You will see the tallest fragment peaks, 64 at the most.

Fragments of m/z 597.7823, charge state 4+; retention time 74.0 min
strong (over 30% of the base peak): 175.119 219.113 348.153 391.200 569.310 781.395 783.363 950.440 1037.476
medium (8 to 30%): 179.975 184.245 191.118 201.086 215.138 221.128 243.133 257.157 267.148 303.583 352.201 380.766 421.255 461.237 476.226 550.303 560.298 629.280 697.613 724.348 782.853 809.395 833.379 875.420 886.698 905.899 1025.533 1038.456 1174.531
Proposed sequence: FAELVYTGFWHSPEC[+71.0371]EFVR
Conf.: 99%
Next best: nothing close
Mods: propionamide on C15
Formula: C113H154N26O30S
Source protein: Argininosuccinate synthase (ASS1, P14568)
Position in protein: 317-335
Organism: Bos taurus
Observed mass: 2387.100 Da
Interpreted peaks: 175.119 (y1), 421.255 (y3), 550.303 (y4), 724.348 (y5), 950.440 (y7), 1037.476 (y8), 1174.531 (y9), 782.853 (y12²⁺), 833.379 (y13²⁺), 219.113 (b2), 348.153 (b3), 461.237 (b4), 560.298 (b5), 257.157 (y2-NH3), 905.899 (y14-H2O²⁺), 191.118 (a2), 201.086 (internal-AE), 215.138 (internal-EL-CO), 243.133 (internal-EL)

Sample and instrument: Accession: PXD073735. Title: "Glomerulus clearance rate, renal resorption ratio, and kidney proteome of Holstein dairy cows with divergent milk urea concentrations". Source species: Bos taurus. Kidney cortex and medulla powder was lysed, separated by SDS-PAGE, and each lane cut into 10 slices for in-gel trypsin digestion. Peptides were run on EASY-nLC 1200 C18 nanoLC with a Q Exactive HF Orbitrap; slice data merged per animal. The sample: strain: German Holstein; material: kidney cortex and medulla; medium: total mixed ration, 15% crude protein. Enzyme: trypsin. The instrument in this experiment was Q Exactive HF.